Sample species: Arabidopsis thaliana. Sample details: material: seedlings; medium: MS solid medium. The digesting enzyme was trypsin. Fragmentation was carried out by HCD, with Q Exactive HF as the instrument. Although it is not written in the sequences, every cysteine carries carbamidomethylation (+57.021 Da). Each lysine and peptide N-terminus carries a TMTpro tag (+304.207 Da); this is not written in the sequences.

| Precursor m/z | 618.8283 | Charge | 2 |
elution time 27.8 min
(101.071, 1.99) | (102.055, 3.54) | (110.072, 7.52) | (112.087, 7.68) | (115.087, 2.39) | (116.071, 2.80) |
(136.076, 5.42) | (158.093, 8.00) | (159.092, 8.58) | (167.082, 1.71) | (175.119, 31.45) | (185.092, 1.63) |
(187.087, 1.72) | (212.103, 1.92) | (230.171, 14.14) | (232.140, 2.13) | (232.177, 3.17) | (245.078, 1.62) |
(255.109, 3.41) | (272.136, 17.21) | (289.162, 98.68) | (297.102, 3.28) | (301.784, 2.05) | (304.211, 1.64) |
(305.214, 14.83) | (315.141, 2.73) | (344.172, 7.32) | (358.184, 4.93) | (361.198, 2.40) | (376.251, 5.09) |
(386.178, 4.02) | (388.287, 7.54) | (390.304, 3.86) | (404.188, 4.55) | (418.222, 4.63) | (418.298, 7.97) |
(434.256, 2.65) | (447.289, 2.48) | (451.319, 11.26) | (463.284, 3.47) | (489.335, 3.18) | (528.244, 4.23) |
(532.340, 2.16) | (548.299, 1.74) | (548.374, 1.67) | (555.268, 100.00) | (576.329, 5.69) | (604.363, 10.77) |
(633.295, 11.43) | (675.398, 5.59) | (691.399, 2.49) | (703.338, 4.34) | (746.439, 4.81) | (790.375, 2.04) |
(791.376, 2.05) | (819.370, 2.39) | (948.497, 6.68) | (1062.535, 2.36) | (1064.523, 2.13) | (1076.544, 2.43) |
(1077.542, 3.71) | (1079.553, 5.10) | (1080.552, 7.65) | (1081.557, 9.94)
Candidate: LADAASN[Deamidated]NR (confident)
Modifications: deamidation on N7; Chemical formula: C44[13C]7H86N14[15N]2O19; Monoisotopic mass: 1235.6431 Da; Precursor error: -0.8 ppm; Backbone bonds with an ion: 8 of 8; Residues whose order the peaks leave open: none
Assignments: imm R-NH3 at 112.087, y1-NH3 at 158.093, y1 at 175.119, y2-NH3 at 272.136, y2 at 289.162, cleaved tag at 305.214, y3-H2O at 386.178, a1 at 390.304, y3 at 404.188, b1 at 418.298, b2 at 489.335, b3 at 604.363, y6 at 633.295, b4 at 675.398, b5 at 746.439, b7 at 948.497, b8 at 1062.535